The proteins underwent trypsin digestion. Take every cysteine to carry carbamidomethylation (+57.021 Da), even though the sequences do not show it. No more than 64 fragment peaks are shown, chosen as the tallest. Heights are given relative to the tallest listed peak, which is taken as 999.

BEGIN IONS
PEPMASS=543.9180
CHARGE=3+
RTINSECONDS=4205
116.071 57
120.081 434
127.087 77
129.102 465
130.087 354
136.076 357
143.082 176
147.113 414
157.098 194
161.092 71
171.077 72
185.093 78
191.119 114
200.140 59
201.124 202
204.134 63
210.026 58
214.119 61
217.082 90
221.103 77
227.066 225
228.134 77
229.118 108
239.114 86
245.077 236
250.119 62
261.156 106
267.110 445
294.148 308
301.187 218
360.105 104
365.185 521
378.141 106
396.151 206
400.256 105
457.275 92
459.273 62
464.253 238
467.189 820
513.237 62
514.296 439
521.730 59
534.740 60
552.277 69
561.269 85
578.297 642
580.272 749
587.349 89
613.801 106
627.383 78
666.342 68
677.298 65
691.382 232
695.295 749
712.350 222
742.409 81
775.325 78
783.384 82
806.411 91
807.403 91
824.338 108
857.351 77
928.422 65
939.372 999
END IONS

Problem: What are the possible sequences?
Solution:
* HEEALDEDLNVAM[Oxidation]K: 99%

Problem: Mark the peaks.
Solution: {"y1": 147.113, "y2": 294.148, "y3": 365.185, "y4": 464.253, "y5": 578.297, "y6": 691.382, "y7": 806.411, "b2": 267.110, "b3": 396.151, "b4": 467.189, "b5": 580.272, "b6": 695.295, "b7": 824.338, "b8": 939.372, "y1-H2O": 129.102, "y1-NH3": 130.087, "y3-CH4SO": 301.187, "y4-CH4SO": 400.256, "y5-CH4SO": 514.296, "y5-NH3": 561.269, "y6-CH4SO": 627.383, "y7-CH4SO": 742.409, "b3-H2O": 378.141, "a2": 239.114, "a5": 552.277, "int(LN-CO)": 200.140, "int(LD-CO)": 201.124, "int(NV)": 214.119, "int(DE-CO)": 217.082, "int(DE-H2O)": 227.066, "int(LN)": 228.134, "int(LD)": 229.118, "int(DE)": 245.077, "int(DED)": 360.105}

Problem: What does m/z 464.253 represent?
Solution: The identity of the m/z 464.253 peak is y4: the last 4 residues (VAMK), charge 1+.